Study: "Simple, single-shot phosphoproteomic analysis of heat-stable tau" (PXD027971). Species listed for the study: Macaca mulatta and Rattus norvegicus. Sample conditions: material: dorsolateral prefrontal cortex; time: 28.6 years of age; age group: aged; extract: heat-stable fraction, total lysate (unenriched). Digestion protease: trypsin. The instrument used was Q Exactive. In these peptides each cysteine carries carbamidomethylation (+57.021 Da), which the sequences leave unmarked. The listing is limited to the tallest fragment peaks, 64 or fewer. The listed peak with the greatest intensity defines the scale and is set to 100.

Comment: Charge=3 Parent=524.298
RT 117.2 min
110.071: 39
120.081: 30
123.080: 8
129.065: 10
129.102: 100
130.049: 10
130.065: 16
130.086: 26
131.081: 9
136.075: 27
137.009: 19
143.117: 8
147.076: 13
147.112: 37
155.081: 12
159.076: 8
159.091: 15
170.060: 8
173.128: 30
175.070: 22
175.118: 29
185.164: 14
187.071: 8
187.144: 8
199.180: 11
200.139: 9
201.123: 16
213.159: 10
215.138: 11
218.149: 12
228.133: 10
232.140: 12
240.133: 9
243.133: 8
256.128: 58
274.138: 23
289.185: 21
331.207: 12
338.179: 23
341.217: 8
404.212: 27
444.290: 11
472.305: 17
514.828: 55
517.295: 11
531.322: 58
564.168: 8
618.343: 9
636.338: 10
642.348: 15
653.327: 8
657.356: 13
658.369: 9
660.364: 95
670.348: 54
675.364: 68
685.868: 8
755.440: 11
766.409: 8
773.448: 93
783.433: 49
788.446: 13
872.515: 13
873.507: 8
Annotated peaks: 147.11 [y1 +K]; 218.15 [y2 +A]; 289.19 [y3 +A]; 404.21 [y4 +N(deam)]; 517.30 [y5 +L]; 618.34 [y6 +T]; 675.36 [y7 +G]; 788.45 [y8 +I]; 670.35 [b6]; 783.43 [b7 +L]; 129.10 [y1-18]; 130.09 [y1-17]; 200.14 [y2-18]; 201.12 [y2-17]; 657.36 [y7-18]; 240.13 [b2-17]; 120.08 [b2-18^2]; 653.33 [b6-17]; 766.41 [b7-17]; 755.44 [a7]
Ranked matches:
#1 KQNLGELIGTLN(deam)AAK, very high
Molecular formula: C68H119N19O23 | Intensity explained: 37% | Cleavages seen: 9 of 14 | Observed mass: 1569.872 Da